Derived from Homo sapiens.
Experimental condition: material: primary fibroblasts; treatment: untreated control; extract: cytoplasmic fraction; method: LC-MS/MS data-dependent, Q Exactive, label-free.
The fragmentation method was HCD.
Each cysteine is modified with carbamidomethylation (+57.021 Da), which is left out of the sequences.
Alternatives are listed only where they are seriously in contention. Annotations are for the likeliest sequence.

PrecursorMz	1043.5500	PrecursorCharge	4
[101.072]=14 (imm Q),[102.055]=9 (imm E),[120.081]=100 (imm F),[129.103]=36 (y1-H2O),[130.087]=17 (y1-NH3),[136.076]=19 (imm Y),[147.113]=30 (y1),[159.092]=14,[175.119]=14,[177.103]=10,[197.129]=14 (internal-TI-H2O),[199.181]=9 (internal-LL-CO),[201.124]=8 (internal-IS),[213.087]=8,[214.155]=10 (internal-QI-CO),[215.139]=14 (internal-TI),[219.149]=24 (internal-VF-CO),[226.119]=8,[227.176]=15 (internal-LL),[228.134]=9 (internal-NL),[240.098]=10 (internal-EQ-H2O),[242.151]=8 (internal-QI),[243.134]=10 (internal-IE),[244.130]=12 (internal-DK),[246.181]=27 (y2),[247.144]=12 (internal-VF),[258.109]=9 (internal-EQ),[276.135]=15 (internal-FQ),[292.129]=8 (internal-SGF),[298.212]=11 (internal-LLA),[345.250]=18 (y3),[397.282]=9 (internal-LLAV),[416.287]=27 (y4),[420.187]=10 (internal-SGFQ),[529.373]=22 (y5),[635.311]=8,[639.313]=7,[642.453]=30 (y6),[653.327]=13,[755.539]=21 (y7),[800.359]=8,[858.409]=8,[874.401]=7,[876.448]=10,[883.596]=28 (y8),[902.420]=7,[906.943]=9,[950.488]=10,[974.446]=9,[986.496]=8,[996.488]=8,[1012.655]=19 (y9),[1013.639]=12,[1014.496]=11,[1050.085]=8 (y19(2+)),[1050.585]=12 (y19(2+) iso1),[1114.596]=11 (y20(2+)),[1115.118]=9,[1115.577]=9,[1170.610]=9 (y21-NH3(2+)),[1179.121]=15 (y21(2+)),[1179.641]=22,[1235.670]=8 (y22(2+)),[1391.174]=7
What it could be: {"RKVFDKYMTISGFQIEETIDRETSGNLEQLLLAVVK": "high"}
Modified residues: none
Formula: C186H304N48O58S
Bond coverage: 13 of 35
From protein: Annexin A5 (ANXA5, P08758)